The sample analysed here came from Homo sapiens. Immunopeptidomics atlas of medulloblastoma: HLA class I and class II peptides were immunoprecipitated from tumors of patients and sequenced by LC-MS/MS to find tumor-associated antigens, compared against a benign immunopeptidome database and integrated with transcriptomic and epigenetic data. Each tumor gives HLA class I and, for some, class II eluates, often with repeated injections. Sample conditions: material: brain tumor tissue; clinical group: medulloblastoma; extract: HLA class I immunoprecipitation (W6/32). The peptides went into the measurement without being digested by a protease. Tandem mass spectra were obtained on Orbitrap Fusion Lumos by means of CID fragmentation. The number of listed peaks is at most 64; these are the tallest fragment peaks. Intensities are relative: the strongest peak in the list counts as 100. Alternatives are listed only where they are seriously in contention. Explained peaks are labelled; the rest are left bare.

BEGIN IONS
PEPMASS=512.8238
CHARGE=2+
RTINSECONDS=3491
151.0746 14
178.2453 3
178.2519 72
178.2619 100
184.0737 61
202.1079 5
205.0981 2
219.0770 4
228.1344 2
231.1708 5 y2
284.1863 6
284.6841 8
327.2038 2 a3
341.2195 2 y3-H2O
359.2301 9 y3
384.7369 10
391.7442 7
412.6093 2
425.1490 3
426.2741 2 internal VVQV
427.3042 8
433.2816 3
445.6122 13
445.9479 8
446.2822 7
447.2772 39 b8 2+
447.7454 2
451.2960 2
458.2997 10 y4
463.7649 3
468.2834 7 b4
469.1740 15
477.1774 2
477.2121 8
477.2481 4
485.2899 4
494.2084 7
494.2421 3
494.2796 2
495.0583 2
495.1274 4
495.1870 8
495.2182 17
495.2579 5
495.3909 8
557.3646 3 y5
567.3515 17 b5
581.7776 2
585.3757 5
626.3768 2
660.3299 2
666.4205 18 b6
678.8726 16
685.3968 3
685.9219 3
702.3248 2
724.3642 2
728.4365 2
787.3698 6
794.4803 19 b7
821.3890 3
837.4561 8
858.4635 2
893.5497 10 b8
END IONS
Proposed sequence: KEPIVVQVL
Reliability: 99%
Other possibilities: none
Modifications: none
Elemental formula: C48H85N11O13
Calculated monoisotopic mass: 1023.6328 Da
Error: +0.2 ppm
Explained intensity: 23%
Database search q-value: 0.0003
Order not fixed by the main ion series: K1-I4